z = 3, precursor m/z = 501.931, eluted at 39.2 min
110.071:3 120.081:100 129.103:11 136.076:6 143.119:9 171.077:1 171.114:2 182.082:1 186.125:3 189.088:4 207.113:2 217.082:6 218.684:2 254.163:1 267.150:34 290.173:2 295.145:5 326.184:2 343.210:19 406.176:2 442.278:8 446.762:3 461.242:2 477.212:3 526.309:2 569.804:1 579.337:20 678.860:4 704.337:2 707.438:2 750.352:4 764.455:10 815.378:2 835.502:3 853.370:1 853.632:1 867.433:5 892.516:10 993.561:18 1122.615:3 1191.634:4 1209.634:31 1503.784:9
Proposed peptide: FFSETGAGKHVPRA (confident, 99%)
Mods: none; Calculated mass: 1502.7630 Da; Share of listed intensity explained: 83%; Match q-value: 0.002; Observed mass: 1502.771 Da; Order not fixed by the main ion series: P12-A14
Annotation: 110.071 [imm(H)]; 120.081 [imm(F)]; 186.125 [internal GK]; 189.088 [internal SE-CO]; 217.082 [internal SE]; 254.163 [internal PR]; 267.150 [a2]; 290.173 [y5 2+]; 295.145 [b2]; 326.184 [y3-NH3]; 343.210 [y3]; 442.278 [y4]; 446.762 [y9 2+]; 579.337 [y5]; 678.860 [y13 2+]; 707.438 [y6]; 764.455 [y7]; 835.502 [y8]; 892.516 [y9]; 993.561 [y10]; 1122.615 [y11]; 1191.634 [y12-H2O]; 1209.634 [y12]; 1503.784 [precursor]

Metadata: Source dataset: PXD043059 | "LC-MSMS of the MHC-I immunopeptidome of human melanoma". The biological source of the sample is Homo sapiens. The spectra come from peptides that were not subjected to protease digestion. Mass spectrometer used: orbitrap.